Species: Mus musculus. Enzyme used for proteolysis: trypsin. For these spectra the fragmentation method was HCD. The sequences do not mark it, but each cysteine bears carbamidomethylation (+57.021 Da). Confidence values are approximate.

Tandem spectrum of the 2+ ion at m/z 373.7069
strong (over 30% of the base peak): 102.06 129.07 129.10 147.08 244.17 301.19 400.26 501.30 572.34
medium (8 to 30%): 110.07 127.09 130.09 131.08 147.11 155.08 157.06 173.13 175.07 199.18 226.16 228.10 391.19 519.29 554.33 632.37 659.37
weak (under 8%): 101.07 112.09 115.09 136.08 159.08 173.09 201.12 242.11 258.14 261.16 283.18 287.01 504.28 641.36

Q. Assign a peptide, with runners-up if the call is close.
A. SSATVGPK - confident

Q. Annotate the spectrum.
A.
| m/z | ion |
|---|---|
| 301.19 | y3 |
| 147.08 | a2 |
| 572.34 | y6 |
| 129.10 | y1-H2O |
| 244.17 | y2 |
| 501.30 | y5 |
| 400.26 | y4 |
| 175.07 | b2 |
| 147.11 | y1 |
| 130.09 | y1-NH3 |
| 659.37 | y7 |
| 157.06 | b2-H2O |
| 226.16 | y2-H2O |
| 155.08 | int. GP |
| 131.08 | int. SA-CO |
| 127.09 | int. GP-CO |
| 173.13 | int. TV-CO |
| 228.10 | b3-H2O |
| 554.33 | y6-H2O |
| 283.18 | y3-H2O |
| 159.08 | int. SA |
| 173.09 | int. AT |
| 258.14 | int. TVG |
| 641.36 | y7-H2O |
| 201.12 | int. TV |

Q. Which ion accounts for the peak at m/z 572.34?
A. The peak at m/z 572.34 is y6: the last 6 residues (ATVGPK), charge 1+.